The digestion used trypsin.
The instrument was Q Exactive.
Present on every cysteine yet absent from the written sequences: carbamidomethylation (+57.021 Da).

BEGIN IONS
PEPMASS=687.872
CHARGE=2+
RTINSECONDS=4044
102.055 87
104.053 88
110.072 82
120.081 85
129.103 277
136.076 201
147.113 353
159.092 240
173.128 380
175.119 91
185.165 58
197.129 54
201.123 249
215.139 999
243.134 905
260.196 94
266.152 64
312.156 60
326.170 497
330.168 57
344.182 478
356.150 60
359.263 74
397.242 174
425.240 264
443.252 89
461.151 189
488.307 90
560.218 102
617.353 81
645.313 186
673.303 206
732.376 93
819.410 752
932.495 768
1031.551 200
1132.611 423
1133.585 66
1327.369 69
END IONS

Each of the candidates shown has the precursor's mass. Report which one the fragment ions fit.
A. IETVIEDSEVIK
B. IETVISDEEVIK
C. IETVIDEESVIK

Choose B, IETVISDEEVIK. Series b and y, matched ions: 11 for A, 13 for B and 10 for C.

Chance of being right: 0.99
Marked peaks:
| m/z | ion |
|---|---|
| 147.113 | y1 +K |
| 260.196 | y2 +I |
| 359.263 | y3 +V |
| 488.307 | y4 +E |
| 617.353 | y5 +E |
| 732.376 | y6 +D |
| 819.410 | y7 +S |
| 932.495 | y8 +I |
| 1031.551 | y9 +V |
| 1132.611 | y10 +T |
| 243.134 | b2 +IE |
| 344.182 | b3 +T |
| 443.252 | b4 +V |
| 129.103 | y1-H2O |
| 326.170 | b3-H2O |
| 425.240 | b4-H2O |
| 215.139 | a2 |
| 173.128 | internal-TV-CO |
| 201.123 | internal-TV |
| 312.156 | internal-ETV-H2O |
| 330.168 | internal-ETV |
| 461.151 | internal-SDEE |
| 102.055 | Imm-E |